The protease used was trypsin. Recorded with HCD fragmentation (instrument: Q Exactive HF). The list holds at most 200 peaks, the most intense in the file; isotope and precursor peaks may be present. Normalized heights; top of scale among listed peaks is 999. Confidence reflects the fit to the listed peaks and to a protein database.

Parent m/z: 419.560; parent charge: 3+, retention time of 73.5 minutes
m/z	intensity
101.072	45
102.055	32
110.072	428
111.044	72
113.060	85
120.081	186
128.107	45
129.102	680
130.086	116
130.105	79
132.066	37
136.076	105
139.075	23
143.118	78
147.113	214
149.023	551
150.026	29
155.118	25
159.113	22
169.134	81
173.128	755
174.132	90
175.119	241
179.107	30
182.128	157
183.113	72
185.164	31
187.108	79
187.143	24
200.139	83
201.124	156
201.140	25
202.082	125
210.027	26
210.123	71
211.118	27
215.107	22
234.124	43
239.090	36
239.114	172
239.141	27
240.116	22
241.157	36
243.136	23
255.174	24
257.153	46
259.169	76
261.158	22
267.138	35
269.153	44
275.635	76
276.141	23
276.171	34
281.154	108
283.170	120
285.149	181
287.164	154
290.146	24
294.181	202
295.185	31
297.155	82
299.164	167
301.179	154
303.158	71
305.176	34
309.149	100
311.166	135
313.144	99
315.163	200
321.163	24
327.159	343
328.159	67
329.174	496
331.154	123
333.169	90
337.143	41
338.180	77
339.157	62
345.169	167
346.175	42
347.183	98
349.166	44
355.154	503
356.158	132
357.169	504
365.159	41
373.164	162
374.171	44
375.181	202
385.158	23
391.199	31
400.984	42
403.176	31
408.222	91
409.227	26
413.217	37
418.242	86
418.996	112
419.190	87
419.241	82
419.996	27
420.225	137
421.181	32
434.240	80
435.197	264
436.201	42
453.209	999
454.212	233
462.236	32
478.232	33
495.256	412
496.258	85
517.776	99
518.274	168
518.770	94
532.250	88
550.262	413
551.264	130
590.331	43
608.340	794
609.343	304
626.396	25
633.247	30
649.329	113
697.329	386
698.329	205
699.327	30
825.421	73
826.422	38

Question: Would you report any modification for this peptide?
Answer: None to report.

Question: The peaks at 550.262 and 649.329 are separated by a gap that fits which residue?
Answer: A difference of 99.067 is observed; it matches valine (V), residue mass 99.068.

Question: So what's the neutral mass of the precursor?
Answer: The neutral mass is 1255.658 Da, from (m/z − 1.00728) × 3.

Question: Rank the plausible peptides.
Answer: HTVDPVLSNFK (confident)

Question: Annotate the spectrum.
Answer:
- 110.07: immonium H
- 120.08: immonium F
- 129.10: y1-H2O
- 130.09: y1-NH3
- 130.11: y1-H2O isotope
- 147.11: y1
- 211.12: a2
- 239.11: b2
- 240.12: b2 isotope
- 275.64: b5²⁺
- 276.17: y2-H2O
- 294.18: y2
- 295.19: y2 isotope
- 338.18: b3
- 391.20: y3-NH3
- 408.22: y3
- 409.23: y3 isotope
- 435.20: b4-H2O
- 436.20: b4-H2O isotope
- 453.21: b4
- 454.21: b4 isotope
- 462.24: int LSNF
- 478.23: y4-NH3
- 495.26: y4
- 496.26: y4 isotope
- 532.25: b5-H2O
- 550.26: b5
- 551.26: b5 isotope
- 590.33: y5-H2O
- 608.34: y5
- 609.34: y5 isotope
- 649.33: b6

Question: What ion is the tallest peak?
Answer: That's b4 at m/z 453.209, in other words the first 4 residues (HTVD), charge 1+.

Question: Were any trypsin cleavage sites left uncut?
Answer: There are none.